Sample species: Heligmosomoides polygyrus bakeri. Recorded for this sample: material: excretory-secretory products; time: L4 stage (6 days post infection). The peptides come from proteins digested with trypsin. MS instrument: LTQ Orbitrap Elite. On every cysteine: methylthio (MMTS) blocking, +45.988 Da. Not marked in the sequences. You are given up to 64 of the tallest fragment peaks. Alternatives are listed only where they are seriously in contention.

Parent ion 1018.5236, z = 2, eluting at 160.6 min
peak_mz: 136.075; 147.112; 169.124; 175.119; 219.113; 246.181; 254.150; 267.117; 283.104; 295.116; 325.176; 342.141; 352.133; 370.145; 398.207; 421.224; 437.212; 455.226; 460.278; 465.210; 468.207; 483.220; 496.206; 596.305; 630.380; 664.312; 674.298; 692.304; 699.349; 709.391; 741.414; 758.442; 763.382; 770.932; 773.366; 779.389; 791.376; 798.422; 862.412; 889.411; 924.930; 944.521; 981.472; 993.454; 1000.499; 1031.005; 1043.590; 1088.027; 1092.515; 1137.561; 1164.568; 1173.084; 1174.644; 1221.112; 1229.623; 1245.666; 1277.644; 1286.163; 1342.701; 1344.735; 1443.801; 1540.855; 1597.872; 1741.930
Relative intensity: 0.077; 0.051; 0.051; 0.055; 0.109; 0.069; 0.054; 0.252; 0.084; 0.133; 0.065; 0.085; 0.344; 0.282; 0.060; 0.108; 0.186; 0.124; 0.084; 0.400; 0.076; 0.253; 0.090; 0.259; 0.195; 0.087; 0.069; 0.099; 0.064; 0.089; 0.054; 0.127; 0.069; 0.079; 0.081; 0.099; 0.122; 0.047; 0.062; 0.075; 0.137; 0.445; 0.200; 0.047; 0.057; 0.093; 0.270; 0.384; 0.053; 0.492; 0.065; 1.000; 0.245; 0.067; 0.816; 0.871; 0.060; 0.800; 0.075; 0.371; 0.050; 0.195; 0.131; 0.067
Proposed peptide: YMGSGPVVAMVWQGLDVVK
Confidence: 0.99
Matched intensity: 38% | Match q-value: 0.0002 | Protein match: Nucleoside diphosphate kinase (HPBE_LOCUS6223, A0A183FHH5) | Precursor neutral mass: 2035.033 Da | Order not fixed by the main ion series: Y1-M2, G14-L15, D16-V17
Identified fragments: 136.075: Y immonium | 147.112: y1 | 246.181: y2 | 254.150: internal GPV | 267.117: a2 | 352.133: b3 | 460.278: y4 | 630.380: y6 | 664.312: a7 | 674.298: b7-H2O | 692.304: b7 | 741.414: y7-NH3 | 758.442: y7 | 763.382: a8 | 770.932: y14^2 | 773.366: b8-H2O | 791.376: b8 | 862.412: b9 | 944.521: y8 | 993.454: b10 | 1043.590: y9 | 1092.515: b11 | 1245.666: y11 | 1344.735: y12 | 1443.801: y13 | 1540.855: y14 | 1597.872: y15 | 1741.930: y17